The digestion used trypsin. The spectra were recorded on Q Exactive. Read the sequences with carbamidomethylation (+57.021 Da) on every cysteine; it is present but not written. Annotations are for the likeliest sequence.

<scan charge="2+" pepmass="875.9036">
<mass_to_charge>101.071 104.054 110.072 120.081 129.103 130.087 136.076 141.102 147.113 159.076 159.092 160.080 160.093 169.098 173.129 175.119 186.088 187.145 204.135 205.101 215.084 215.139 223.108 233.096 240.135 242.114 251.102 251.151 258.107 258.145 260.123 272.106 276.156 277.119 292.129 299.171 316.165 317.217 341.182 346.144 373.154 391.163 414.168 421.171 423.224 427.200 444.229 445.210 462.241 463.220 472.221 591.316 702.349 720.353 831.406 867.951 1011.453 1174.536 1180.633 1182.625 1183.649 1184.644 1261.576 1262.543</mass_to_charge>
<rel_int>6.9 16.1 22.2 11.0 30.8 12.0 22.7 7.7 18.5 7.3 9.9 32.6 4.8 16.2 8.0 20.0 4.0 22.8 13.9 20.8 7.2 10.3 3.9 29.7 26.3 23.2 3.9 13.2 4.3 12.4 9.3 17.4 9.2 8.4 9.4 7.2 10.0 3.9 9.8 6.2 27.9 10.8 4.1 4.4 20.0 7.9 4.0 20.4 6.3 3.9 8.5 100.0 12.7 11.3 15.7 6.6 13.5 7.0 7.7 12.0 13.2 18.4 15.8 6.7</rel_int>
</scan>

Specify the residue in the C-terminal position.
Residue: lysine (K).

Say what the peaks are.
  147.11 y1 +K
  276.16 y2 +E
  423.22 y3 +F
  591.32 y5 +PA
  720.35 y6 +E
  1174.54 y9 +YYQ
  1261.58 y10 +S
  233.10 b2 +MT
  391.16 b4 +GT
  129.10 y1-H2O
  130.09 y1-NH3
  258.15 y2-H2O
  702.35 y6-H2O
  215.08 b2-H2O
  272.11 b3-H2O
  373.15 b4-H2O
  472.22 b5-H2O
  205.10 a2
  141.10 internal PA-CO
  159.08 internal TG
  169.10 internal PA
  223.11 internal SY-CO
  242.11 internal TGT-H2O
  251.10 internal SY
  258.11 internal QE
  260.12 internal TGT
  277.12 internal FE
  292.13 internal YQ
  316.17 internal PAF
  414.17 internal SYY
  421.17 internal YQE
  445.21 internal EPAF
  101.07 imm(Q)
  104.05 imm(M)
  120.08 imm(F)
  136.08 imm(Y)

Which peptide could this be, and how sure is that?
1. MTGTVSYYQEPAFEK - 0.99